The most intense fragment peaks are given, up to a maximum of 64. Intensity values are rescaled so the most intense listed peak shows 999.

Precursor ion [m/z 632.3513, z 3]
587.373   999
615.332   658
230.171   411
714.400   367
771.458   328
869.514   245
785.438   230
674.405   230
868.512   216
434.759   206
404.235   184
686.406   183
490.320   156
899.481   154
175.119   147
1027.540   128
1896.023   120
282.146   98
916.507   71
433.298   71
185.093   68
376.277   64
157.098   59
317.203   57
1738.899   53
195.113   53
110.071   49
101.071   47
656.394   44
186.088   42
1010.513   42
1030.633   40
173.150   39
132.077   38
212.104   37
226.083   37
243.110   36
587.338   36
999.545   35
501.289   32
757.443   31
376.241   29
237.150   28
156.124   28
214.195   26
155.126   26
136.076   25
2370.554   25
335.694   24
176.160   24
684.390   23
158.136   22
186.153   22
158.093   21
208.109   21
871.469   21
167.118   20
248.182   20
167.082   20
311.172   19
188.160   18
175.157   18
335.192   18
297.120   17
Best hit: [+229.1629]-SSPNVANQPPSPGGK[+229.1629]
Estimated confidence: confident
Calculated monoisotopic mass: 1894.0314 Da; Precursor error: +0.3 ppm; Share of listed intensity explained: 82%; Bond coverage: 14 of 14; Taxon: Homo sapiens; Precursor neutral mass: 1894.032 Da; Order not shown by the fragments: none
Peak annotations: 587.37 -> y4 | 615.33 -> b4 | 230.17 -> cleaved tag | 714.40 -> b5 | 771.46 -> y6 | 785.44 -> b6 | 674.41 -> y5 | 868.51 -> y7 | 434.76 -> y7 2+ | 404.24 -> b2 | 686.41 -> a5 | 490.32 -> y3 | 899.48 -> b7 | 1027.54 -> b8 | 282.15 -> internal PPS | 433.30 -> y2 | 185.09 -> internal SP | 376.28 -> y1 | 157.10 -> internal SP-CO | 317.20 -> b1 | 195.11 -> internal PP | 101.07 -> imm. Q | 656.39 -> y5-H2O | 186.09 -> internal AN | 1010.51 -> b8-NH3 | 212.10 -> internal PN | 243.11 -> internal NQ | 587.34 -> a4 | 999.55 -> a8 | 501.29 -> b3 | 757.44 -> a6 | 376.24 -> a2 | 237.15 -> y3-NH3 2+ | 158.09 -> internal AN-CO | 167.12 -> internal PP-CO | 167.08 -> internal SP-H2O | 311.17 -> internal PNV

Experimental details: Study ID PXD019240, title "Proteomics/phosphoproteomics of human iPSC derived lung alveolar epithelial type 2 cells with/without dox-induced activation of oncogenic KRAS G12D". Sampled organism(s): Homo sapiens. Sample details: strain: iPSC line with NKX2-1 GFP and SFTPC tdTomato reporters; material: iPSC-derived alveolar epithelial type 2 cells; genotype: doxycycline-inducible KRAS G12D in AAVS1; extract: whole proteome; tmt mix: doxycycline vs vehicle. Digestion was done with trypsin. Source instrument: Q Exactive HF-X. Processing: isotope clusters collapsed and converted to charge 1; other peaks left as measured.